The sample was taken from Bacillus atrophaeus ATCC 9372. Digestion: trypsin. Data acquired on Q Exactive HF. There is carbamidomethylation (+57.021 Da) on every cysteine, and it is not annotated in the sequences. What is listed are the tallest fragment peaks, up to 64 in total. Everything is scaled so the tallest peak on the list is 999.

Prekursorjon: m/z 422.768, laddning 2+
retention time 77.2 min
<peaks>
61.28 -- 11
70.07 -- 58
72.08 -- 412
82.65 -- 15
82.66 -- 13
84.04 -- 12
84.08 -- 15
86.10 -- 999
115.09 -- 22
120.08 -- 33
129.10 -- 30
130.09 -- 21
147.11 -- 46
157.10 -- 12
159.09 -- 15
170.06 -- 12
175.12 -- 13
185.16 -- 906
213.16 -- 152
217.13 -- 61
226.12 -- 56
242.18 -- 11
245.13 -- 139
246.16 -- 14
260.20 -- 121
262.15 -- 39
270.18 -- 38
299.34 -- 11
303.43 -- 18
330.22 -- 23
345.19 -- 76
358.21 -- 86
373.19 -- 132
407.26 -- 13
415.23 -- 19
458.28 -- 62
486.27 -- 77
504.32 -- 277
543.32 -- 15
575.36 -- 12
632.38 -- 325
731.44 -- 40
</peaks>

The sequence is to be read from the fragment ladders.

The precursor is at m/z 422.768, its charge is 2+, and its neutral mass is 843.521 Da.

y ions in order from the C-terminus, measured from water plus a proton (19.018):
y1 147.11: +128.09 = K
y2 260.20: +113.09 = L/I
y3 407.26: +147.06 = F
y4 504.32: +97.06 = P
y5 575.36: +71.04 = A
y6 632.38: +57.02 = G
y7 731.44: +99.06 = V
Subtracting the last y ion from MH+: 113.09 = L/I

The b ladder begins at 1.007 (a proton) and is read from the N-terminus:
b2 213.16: +212.15 = a gap that may be L/I + V (this step gives no order)
b3 270.18: +57.02 = G

Matched peptide: LVGAPFIK. Calculated mass: 843.522 Da. These steps cannot tell L from I.

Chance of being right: 0.99
Annotated peaks: 86.10 (immonium L/I) | 185.16 (a2) | 72.08 (immonium V) | 632.38 (y6) | 504.32 (y4) | 213.16 (b2) | 245.13 (internal PF) | 373.19 (internal GAPF) | 260.20 (y2) | 358.21 (internal PFI) | 217.13 (internal PF-CO) | 70.07 (immonium P) | 226.12 (internal GAP) | 147.11 (y1) | 731.44 (y7) | 270.18 (b3) | 120.08 (immonium F) | 129.10 (y1-H2O) | 130.09 (y1-NH3) | 84.08 (immonium K-NH3) | 407.26 (y3) | 157.10 (internal VG) | 575.36 (y5) | 242.18 (a3)